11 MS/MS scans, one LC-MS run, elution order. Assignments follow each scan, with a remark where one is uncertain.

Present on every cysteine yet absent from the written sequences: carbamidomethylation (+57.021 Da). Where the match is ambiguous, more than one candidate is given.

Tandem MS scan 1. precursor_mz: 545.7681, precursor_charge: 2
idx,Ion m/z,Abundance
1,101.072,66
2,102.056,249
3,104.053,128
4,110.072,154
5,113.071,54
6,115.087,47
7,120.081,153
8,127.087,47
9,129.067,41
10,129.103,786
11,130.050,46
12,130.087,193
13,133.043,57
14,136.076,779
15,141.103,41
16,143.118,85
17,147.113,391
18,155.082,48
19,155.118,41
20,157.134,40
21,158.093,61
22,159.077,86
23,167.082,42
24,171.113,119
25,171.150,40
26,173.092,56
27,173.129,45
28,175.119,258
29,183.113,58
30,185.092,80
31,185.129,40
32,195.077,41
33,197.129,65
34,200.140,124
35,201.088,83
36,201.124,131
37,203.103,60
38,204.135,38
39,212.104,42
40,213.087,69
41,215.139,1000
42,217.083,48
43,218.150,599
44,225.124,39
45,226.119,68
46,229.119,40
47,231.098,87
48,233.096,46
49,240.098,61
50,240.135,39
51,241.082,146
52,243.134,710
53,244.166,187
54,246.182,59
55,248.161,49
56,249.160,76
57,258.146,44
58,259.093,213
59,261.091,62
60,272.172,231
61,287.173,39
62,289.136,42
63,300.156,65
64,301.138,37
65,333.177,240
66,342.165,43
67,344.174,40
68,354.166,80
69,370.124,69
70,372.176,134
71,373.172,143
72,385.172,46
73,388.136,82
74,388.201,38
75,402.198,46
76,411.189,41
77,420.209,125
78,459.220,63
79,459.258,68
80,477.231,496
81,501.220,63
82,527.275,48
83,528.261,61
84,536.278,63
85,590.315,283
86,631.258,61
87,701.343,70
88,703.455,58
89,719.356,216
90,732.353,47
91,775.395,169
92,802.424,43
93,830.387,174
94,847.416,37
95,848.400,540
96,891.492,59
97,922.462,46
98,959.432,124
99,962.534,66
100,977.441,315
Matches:
1) ELEEKEEGK (more likely than not)
2) LEEEKEEGK (less likely)
The peaks leave doubt about the order of one residue pair.
Peak assignments for the leading candidate: 147.113 = y1+ | 204.135 = y2+ | 333.177 = y3+ | 590.315 = y5+ | 719.356 = y6+ | 848.400 = y7+ | 243.134 = b2+ | 372.176 = b3+ | 501.220 = b4+ | 129.103 = y1-H2O+ | 130.087 = y1-NH3+ | 701.343 = y6-H2O+ | 830.387 = y7-H2O+ | 225.124 = b2-H2O+ | 354.166 = b3-H2O+ | 102.056 = a1+ | 215.139 = a2+

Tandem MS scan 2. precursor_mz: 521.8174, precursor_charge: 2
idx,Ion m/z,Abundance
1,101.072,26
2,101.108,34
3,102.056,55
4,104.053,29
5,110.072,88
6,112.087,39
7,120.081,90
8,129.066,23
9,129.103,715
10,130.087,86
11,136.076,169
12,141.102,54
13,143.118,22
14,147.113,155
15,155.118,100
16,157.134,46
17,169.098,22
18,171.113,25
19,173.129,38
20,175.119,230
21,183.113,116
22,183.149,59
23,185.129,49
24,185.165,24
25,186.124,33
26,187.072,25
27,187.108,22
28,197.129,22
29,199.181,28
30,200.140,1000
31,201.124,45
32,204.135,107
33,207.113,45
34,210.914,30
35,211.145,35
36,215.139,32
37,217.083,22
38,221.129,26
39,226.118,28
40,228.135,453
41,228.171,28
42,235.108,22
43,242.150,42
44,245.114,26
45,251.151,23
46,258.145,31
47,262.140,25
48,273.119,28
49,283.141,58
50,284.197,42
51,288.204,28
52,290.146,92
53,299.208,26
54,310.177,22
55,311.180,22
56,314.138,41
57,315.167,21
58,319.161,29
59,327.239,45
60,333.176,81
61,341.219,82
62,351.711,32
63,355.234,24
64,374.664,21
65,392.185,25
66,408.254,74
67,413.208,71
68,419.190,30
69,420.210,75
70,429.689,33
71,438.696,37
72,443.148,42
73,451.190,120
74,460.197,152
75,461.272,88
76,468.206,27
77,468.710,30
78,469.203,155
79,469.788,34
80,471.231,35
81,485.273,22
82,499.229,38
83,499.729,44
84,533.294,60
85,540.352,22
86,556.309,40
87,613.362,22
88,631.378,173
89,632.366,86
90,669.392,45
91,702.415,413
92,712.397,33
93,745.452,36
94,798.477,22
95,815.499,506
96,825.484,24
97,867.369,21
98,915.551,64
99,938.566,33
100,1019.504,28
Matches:
1) NIIAGLKGEK (highly likely)
Peak assignments: 147.113 = y1+ | 333.176 = y3+ | 461.272 = y4+ | 631.378 = y6+ | 702.415 = y7+ | 351.711 = y7++ | 815.499 = y8+ | 408.254 = y8++ | 228.135 = b2+ | 341.219 = b3+ | 129.103 = y1-H2O+ | 130.087 = y1-NH3+ | 258.145 = y2-H2O+ | 315.167 = y3-H2O+ | 613.362 = y6-H2O+ | 798.477 = y8-NH3+ | 200.140 = a2+ | 101.072 = int(AG-CO) | 129.066 = int(AG) | 143.118 = int(GL-CO) | 157.134 = int(IA-CO) | 171.113 = int(GL) | 185.129 = int(IA) | 186.124 = int(KG) | 187.072 = int(GE) | 242.150 = int(IAG) | 299.208 = int(GLK) | 355.234 = int(IIAG) | 101.108 = imm(K) | 102.056 = imm(E)

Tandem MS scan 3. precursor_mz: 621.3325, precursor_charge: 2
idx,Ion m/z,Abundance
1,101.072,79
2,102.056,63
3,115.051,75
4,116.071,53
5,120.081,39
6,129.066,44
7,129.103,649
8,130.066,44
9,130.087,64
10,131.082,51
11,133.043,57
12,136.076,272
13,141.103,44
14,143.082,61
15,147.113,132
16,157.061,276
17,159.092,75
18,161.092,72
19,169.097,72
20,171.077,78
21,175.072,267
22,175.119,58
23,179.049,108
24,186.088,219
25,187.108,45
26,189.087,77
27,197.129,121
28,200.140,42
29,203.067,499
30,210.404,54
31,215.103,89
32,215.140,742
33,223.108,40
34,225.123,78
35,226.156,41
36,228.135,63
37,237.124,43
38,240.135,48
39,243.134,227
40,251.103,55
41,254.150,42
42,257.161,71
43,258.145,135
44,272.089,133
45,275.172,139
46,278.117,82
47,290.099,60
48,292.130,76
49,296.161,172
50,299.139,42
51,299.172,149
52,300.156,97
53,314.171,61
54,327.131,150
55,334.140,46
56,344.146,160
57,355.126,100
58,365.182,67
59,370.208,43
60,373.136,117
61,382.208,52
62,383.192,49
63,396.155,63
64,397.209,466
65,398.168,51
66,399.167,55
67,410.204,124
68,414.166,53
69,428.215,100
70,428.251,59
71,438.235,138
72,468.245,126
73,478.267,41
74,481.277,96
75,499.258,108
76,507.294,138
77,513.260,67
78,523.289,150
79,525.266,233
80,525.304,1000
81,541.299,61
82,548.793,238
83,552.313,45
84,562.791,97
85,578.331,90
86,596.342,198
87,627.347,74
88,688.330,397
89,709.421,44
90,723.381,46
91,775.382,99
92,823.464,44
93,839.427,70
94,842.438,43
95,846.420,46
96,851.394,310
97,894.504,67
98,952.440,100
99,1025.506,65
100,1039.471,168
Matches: no peptide assigned

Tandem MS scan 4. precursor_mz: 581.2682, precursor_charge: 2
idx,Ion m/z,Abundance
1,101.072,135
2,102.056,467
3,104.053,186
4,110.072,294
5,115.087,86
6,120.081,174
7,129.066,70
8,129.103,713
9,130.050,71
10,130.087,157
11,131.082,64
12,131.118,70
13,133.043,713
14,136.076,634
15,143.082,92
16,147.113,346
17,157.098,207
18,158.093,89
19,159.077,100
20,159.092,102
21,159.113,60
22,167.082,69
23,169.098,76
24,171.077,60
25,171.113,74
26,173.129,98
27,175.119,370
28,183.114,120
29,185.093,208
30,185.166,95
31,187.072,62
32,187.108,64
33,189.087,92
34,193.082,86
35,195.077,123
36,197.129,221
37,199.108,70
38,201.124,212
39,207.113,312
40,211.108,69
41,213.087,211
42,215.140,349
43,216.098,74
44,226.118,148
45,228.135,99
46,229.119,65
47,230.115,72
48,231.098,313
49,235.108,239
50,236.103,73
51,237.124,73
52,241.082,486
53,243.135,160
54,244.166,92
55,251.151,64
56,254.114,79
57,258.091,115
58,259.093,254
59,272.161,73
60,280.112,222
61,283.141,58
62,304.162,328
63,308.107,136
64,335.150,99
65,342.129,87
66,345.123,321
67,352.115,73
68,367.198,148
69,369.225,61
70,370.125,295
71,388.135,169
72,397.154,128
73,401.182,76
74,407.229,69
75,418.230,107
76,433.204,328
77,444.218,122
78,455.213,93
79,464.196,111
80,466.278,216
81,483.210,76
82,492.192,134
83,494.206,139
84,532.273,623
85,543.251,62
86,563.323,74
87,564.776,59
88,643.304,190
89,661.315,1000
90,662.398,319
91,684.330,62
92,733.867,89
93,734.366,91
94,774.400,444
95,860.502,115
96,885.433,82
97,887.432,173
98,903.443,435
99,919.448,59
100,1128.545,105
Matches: unassigned

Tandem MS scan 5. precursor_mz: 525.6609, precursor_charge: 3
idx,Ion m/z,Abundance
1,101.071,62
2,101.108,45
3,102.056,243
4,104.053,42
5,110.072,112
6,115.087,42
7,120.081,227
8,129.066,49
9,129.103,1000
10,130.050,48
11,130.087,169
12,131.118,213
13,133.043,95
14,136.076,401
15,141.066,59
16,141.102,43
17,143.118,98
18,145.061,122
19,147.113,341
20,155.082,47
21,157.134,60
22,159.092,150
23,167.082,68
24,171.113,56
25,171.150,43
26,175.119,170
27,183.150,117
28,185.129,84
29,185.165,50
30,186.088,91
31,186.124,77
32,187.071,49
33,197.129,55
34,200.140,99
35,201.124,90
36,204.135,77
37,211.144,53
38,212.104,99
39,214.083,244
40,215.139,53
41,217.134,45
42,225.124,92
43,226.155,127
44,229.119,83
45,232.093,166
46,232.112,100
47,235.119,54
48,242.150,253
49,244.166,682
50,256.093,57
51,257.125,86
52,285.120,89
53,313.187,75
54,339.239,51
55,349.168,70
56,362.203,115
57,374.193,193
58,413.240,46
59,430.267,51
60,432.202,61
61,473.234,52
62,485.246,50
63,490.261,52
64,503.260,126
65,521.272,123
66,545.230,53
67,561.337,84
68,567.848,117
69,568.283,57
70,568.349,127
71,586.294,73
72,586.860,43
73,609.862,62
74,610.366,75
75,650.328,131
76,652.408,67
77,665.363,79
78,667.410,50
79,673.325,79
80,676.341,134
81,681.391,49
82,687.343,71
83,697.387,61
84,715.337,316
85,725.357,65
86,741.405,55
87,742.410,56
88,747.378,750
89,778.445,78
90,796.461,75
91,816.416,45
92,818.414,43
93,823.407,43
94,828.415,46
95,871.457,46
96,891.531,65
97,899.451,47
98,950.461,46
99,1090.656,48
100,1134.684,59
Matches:
1) LQAKPIKVENPIPK (almost certain)
Peak assignments: 147.113 = y1+ | 244.166 = y2+ | 568.349 = y5+ | 697.387 = y6+ | 796.461 = y7+ | 1134.684 = y10+ | 567.848 = y10++ | 667.410 = y12++ | 242.150 = b2+ | 313.187 = b3+ | 561.337 = b10++ | 609.862 = b11++ | 129.103 = y1-H2O+ | 130.087 = y1-NH3+ | 226.155 = y2-H2O+ | 339.239 = y3-H2O+ | 778.445 = y7-H2O+ | 225.124 = b2-NH3+ | 681.391 = int(PIKVEN) | 101.071 = imm(Q) | 101.108 = imm(K) | 102.056 = imm(E) | 610.366 = b11++ M+1

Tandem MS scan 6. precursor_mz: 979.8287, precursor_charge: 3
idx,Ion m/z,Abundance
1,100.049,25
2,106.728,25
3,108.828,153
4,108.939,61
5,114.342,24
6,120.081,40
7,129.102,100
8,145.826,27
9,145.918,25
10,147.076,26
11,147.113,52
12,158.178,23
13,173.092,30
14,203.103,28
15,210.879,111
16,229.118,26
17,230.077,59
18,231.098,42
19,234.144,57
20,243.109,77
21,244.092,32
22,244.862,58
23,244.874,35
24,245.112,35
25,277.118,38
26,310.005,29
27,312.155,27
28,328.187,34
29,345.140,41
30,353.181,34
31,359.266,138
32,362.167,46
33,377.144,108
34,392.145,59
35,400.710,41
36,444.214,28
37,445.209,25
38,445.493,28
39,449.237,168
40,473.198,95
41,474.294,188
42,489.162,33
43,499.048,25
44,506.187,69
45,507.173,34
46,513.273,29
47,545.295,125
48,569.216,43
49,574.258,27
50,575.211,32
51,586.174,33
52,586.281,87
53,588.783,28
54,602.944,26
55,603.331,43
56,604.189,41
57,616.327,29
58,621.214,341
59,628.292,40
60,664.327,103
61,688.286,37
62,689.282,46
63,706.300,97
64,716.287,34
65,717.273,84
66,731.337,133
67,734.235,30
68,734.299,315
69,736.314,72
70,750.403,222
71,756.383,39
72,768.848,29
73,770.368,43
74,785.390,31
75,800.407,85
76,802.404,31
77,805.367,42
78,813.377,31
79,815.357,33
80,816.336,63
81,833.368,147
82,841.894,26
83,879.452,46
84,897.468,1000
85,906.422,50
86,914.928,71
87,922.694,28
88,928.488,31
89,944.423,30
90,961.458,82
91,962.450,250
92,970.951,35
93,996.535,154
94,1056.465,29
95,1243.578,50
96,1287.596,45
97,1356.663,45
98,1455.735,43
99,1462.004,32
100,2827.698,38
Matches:
1) TENQINSNTAKPSISNEIVPPSAPVDSK (highly likely)
Peak assignments: 147.113 = y1+ | 234.144 = y2+ | 545.295 = y5+ | 616.327 = y6+ | 800.407 = y8+ | 400.710 = y8++ | 897.468 = y9+ | 449.237 = y9++ | 996.535 = y10+ | 231.098 = b2+ | 345.140 = b3+ | 473.198 = b4+ | 586.281 = b5+ | 914.928 = b17++ | 129.102 = y1-H2O+ | 879.452 = y9-H2O+ | 1056.465 = b10-NH3+ | 841.894 = b16-NH3++ | 906.422 = b17-NH3++ | 203.103 = a2+ | 312.155 = int(PVD) | 353.181 = int(PPSA) | 628.292 = int(PSISNE)

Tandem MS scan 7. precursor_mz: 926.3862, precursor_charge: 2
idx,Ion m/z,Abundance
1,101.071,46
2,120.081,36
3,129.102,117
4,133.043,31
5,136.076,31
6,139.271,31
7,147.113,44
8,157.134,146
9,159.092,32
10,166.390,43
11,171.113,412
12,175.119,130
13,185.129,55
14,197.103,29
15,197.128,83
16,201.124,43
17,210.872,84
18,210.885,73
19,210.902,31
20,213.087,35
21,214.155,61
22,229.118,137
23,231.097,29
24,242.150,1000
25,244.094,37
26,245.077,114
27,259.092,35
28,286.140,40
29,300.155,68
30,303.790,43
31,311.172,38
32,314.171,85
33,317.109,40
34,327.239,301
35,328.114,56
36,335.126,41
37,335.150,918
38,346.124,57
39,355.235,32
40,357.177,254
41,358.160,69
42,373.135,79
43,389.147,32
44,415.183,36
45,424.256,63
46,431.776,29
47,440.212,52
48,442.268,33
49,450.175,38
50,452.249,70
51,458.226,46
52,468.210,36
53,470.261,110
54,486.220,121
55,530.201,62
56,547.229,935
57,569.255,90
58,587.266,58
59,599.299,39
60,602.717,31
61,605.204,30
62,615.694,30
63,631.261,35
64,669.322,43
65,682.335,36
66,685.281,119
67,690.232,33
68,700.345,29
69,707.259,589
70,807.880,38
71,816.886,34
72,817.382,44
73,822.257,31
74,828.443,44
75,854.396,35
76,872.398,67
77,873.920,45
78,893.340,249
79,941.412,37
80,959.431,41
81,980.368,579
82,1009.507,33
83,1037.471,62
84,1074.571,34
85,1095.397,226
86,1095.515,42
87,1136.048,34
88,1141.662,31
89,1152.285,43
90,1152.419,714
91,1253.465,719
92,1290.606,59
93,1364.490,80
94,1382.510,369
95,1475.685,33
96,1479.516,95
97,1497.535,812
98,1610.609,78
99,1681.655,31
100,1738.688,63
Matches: not identified

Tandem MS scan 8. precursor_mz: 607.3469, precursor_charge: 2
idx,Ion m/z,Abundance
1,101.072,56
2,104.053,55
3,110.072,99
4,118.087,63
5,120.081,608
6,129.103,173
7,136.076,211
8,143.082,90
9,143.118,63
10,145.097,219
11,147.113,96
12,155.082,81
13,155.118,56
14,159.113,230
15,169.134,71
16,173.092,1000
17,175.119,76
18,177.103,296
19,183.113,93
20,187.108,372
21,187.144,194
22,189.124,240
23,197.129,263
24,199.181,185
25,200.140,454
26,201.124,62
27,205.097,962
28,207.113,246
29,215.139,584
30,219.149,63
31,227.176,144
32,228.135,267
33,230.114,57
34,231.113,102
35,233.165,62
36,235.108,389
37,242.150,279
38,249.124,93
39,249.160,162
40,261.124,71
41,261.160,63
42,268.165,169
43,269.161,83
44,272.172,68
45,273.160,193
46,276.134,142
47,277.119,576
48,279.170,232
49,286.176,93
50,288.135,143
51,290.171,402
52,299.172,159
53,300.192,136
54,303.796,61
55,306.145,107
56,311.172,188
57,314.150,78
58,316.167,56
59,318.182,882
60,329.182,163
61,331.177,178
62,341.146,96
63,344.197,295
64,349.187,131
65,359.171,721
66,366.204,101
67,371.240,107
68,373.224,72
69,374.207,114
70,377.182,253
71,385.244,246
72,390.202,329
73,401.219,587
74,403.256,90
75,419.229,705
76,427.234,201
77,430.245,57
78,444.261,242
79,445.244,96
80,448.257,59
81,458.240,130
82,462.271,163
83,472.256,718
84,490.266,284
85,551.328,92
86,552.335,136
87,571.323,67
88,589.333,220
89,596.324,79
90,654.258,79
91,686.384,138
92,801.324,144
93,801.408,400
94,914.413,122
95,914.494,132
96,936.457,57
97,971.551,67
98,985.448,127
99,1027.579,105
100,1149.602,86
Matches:
1) SVLIDSLDVPR (highly likely)
Peak assignments: 175.119 = y1+ | 272.172 = y2+ | 371.240 = y3+ | 686.384 = y6+ | 801.408 = y7+ | 914.494 = y8+ | 1027.579 = y9+ | 187.108 = b2+ | 300.192 = b3+ | 159.113 = a2+

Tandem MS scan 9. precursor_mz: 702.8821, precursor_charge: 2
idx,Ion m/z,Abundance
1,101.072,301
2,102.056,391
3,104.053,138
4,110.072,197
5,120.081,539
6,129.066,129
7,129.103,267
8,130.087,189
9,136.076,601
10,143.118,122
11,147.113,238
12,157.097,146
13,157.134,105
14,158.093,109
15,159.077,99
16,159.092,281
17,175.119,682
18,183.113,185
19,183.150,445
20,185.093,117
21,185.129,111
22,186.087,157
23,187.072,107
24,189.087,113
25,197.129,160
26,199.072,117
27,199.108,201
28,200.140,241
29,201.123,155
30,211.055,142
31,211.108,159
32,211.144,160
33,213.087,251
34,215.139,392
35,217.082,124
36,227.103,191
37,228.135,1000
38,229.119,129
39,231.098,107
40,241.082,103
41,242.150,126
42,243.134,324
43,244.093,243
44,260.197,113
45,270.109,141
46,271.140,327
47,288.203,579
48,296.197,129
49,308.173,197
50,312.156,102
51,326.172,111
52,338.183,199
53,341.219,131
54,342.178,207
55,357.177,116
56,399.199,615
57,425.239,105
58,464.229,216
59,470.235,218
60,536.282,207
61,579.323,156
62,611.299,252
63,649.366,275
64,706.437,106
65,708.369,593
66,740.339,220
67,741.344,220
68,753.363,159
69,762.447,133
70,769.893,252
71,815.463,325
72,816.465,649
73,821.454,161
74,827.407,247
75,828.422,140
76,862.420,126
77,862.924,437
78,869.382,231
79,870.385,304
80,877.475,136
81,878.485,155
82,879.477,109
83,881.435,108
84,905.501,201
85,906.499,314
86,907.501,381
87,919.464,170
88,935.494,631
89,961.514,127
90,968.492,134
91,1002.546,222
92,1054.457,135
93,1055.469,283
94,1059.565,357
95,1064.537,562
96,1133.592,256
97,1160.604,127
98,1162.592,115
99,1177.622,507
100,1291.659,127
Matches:
1) LNLENELIQYR (highly likely)
Peak assignments: 175.119 = y1+ | 338.183 = y2+ | 579.323 = y4+ | 821.454 = y6+ | 935.494 = y7+ | 1064.537 = y8+ | 1177.622 = y9+ | 1291.659 = y10+ | 228.135 = b2+ | 341.219 = b3+ | 158.093 = y1-NH3+ | 1160.604 = y9-NH3+ | 211.108 = b2-NH3+ | 200.140 = a2+ | 357.177 = int(NLE) | 101.072 = imm(Q) | 102.056 = imm(E) | 136.076 = imm(Y)

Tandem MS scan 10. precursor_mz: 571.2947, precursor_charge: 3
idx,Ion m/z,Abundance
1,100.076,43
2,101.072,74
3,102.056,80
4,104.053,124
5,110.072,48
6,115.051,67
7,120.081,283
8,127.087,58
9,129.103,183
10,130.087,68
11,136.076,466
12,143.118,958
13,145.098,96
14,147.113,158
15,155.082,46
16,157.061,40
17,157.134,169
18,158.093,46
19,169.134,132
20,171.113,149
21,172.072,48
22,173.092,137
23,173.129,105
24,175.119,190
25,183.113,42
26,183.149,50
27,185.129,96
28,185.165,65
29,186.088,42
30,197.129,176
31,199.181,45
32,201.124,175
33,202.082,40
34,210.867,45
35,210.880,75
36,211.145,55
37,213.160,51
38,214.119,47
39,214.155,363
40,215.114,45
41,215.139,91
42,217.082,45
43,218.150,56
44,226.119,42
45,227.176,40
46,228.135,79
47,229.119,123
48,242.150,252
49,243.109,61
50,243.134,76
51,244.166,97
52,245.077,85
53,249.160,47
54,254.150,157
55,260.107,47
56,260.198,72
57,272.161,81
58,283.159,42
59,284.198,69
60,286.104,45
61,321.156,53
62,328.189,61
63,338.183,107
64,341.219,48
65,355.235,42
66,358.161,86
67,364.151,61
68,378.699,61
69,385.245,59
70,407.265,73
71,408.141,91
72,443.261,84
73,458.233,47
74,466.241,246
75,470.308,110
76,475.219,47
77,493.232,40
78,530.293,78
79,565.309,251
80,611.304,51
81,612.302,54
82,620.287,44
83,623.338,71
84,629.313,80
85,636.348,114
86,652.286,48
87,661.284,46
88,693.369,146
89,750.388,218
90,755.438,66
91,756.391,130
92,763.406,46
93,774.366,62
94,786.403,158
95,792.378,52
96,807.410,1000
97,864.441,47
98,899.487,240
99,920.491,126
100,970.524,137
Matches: unassigned

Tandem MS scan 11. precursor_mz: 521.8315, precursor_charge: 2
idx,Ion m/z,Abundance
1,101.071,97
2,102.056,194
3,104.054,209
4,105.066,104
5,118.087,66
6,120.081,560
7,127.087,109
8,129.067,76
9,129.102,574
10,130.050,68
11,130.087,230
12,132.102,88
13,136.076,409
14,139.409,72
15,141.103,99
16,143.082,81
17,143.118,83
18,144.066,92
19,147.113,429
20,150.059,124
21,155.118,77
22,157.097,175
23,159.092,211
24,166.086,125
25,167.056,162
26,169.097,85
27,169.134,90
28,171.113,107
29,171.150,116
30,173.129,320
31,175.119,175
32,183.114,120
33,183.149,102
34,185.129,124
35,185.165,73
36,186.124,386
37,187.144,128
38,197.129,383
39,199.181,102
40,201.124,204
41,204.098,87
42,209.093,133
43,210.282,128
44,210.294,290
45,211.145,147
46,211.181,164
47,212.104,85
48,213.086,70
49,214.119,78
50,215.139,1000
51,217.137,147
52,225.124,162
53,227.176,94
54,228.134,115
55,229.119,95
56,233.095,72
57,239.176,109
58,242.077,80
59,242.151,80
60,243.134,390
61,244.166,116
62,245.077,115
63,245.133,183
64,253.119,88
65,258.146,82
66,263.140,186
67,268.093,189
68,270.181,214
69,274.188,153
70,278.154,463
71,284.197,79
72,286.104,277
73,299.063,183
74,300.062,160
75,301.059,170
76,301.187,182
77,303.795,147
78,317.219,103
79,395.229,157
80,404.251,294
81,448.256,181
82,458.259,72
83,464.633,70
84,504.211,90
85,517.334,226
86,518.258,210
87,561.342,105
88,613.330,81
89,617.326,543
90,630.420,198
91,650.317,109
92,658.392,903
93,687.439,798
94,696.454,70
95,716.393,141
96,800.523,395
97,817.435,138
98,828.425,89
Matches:
1) ELLGLLSGIK (almost certain)
Peak assignments: 147.113 = y1+ | 317.219 = y3+ | 404.251 = y4+ | 517.334 = y5+ | 630.420 = y6+ | 687.439 = y7+ | 800.523 = y8+ | 243.134 = b2+ | 129.102 = y1-H2O+ | 130.087 = y1-NH3+ | 225.124 = b2-H2O+ | 395.229 = b4-H2O+ | 102.056 = a1+ | 215.139 = a2+ | 258.146 = int(LSG) | 284.197 = int(LLG)

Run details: Sample origin: Actinia fragacea. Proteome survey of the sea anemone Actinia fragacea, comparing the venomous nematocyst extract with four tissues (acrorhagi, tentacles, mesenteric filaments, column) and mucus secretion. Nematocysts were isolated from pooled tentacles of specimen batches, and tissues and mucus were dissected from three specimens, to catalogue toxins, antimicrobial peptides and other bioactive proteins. The sample: extract: SDT buffer protein extract, trypsin digest. Proteolysis was carried out with trypsin. Mass spectrometer Q Exactive HF, fragmentation HCD.